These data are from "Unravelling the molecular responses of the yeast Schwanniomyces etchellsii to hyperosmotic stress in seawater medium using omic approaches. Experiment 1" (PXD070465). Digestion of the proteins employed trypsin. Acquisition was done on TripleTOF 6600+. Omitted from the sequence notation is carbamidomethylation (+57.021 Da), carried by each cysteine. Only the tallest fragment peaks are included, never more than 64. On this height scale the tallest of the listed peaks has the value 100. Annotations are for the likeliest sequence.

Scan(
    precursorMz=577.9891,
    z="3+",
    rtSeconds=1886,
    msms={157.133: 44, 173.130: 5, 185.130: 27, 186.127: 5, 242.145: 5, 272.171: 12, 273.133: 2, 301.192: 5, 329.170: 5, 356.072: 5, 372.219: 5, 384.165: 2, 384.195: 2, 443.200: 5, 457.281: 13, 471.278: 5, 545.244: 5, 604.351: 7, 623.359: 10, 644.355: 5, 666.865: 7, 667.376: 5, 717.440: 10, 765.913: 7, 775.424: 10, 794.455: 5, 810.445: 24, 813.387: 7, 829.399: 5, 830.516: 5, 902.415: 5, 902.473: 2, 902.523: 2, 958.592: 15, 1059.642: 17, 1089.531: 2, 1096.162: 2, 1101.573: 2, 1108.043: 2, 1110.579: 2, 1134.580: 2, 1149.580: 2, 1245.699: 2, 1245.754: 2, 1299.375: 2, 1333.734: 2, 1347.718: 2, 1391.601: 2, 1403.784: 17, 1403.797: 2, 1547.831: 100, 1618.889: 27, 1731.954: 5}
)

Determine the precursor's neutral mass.
1730.945 Da, from (m/z − 1.00728) × 3.

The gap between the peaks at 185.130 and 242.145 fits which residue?
Here the gap is 57.015, a match for glycine (G) with its residue mass of 57.021.

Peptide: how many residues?
16 residues.

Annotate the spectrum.
272.17 = y2+ +PR, 457.28 = y4+ +GK, 604.35 = y5+ +F, 717.44 = y6+ +L, 830.52 = y7+ +L, 958.59 = y8+ +Q, 1059.64 = y9+ +T, 1245.70 = y10+ +W, 623.36 = y10++, 666.87 = y11++ +S, 1403.78 = y12+ +A, 1547.83 = y14+ +GS, 1618.89 = y15+ +A, 185.13 = b2+ +LA, 242.15 = b3+ +G, 471.28 = y8-NH3++, 765.91 = y14-NH3++, 1110.58 = b11-H2O+, 157.13 = a2+, 1731.95 = precursor+

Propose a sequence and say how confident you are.
LAGSASWTQLLFGKPR, 99%

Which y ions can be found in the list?
y2, y4, y5, y6, y7, y8, y9, y10, y11, y12, y14 and y15.

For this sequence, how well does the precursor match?
Calculated m/z 577.9895 implies an error of -0.8 ppm.

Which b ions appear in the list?
b2 and b3.